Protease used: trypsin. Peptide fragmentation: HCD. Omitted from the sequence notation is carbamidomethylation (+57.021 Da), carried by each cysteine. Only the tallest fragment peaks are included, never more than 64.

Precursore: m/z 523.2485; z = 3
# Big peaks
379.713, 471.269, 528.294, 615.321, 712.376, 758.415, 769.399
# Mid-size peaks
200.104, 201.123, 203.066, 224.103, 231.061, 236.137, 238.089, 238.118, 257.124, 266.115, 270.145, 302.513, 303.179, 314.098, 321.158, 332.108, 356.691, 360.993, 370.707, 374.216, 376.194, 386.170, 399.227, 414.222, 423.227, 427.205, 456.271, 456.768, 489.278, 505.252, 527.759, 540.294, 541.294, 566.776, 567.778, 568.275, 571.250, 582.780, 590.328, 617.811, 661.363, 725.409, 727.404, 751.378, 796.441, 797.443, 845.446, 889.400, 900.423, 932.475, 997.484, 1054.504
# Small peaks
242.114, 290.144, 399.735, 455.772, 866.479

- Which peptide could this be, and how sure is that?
  GEAGAQGPMGPSGPAGAR (confident)

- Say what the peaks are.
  {"y(8)": 712.376, "y(9)": 769.399, "y(7)": 615.321, "y(5)": 471.269, "y(6)": 528.294, "y(5) 2+": 236.137, "y(4)": 374.216, "y(12)": 1054.504, "y(11)": 997.484, "y(3)": 303.179, "y(8) 2+": 356.691, "y(10)": 900.423, "y(9)-H2O 2+": 376.194, "b(7)": 571.250, "int(AQ)": 200.104, "y(12) 2+": 527.759, "int(GPS-H2O)": 224.103, "y(13)-H2O 2+": 582.780, "y(9)-H2O": 751.378, "b(5)": 386.170, "int(GAQ)": 257.124, "int(GPS)": 242.114}
Probable co-eluting peptide: LSSPATLNSR [z=2] - b(2) 201.123, y(4) 489.278, y(5) 590.328, y(6) 661.363, y(7) 758.415, y(8) 845.446